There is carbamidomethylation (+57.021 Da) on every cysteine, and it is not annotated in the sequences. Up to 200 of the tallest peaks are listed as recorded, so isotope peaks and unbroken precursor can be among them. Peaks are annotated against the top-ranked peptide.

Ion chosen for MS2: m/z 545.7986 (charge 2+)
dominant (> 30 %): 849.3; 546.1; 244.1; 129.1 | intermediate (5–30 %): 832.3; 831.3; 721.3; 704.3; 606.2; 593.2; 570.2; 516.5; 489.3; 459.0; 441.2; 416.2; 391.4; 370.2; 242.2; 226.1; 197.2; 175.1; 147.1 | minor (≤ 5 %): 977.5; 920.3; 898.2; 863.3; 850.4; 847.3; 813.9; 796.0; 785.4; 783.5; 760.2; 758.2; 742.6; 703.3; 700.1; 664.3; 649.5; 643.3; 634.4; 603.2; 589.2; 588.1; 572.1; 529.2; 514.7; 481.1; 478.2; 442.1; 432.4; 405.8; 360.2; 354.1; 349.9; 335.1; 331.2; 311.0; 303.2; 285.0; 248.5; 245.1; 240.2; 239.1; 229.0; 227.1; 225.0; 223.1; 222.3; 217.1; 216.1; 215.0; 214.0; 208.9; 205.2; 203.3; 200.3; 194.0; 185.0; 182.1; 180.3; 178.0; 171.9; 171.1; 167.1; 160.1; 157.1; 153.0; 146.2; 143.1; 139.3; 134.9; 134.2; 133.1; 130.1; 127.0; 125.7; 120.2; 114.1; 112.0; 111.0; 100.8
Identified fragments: 129.1 = y1-H2O, 147.1 = y1, 226.1 = y2-H2O, 242.2 = b2, 244.1 = y2, 370.2 = b3, 391.4 = y3, 489.3 = y8²⁺, 703.3 = y6-H2O, 704.3 = y6-NH3, 721.3 = y6, 831.3 = y7-H2O, 832.3 = y7-NH3, 849.3 = y7, 850.4 = y7 isotope
Interpretation: LKQQSDFPK
Assignment confidence: very high
Could also be: -
Mods: none
Measured neutral mass: 1089.583 Da
Order not shown by the fragments: Q4-D6

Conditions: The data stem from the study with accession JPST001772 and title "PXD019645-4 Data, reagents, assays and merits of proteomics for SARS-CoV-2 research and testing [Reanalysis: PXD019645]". Digest: trypsin. Data acquired on Orbitrap Fusion Lumos. Fragment masses are of low resolution, good to about 0.5 m/z.